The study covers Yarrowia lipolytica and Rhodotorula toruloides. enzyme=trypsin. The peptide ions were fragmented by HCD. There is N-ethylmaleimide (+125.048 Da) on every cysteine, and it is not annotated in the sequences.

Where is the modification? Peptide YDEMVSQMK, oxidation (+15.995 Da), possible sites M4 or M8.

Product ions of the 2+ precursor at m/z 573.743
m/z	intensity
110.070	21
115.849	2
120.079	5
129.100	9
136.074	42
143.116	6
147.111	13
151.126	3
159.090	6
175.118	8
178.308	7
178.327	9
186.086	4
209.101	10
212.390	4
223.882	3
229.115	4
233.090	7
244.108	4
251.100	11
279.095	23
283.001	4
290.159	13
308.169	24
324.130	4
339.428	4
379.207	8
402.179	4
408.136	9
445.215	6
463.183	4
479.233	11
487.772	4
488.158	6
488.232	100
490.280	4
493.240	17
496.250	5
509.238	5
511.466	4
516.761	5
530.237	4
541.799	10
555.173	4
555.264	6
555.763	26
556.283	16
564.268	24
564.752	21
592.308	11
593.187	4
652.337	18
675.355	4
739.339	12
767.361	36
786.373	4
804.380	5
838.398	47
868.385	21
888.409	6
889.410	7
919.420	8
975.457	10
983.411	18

M4 accounts for y4 at 493.240, b4 at 555.173 and y5 at 592.308, which M8 cannot do. The modification resides on M4; written in full, YDEM[+15.9949]VSQMK.

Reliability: 99%
Fragment assignments: 147.111 -> y1, 493.240 -> y4, 592.308 -> y5, 739.339 -> y6, 868.385 -> y7, 983.411 -> y8, 279.095 -> b2, 408.136 -> b3, 555.173 -> b4, 129.100 -> y1-H2O, 804.380 -> y7-CH4SO, 251.100 -> a2, 463.183 -> int. EM[+15.9949]VS, 136.074 -> imm Y
Probably co-isolated: GIHADGVASYR, 2+, precursor 573.29. Ions: 175.118 -> y1, 308.169 -> b3, 379.207 -> b4, 496.250 -> y4, 652.337 -> y6, 767.361 -> y7, 838.398 -> y8, 975.457 -> y9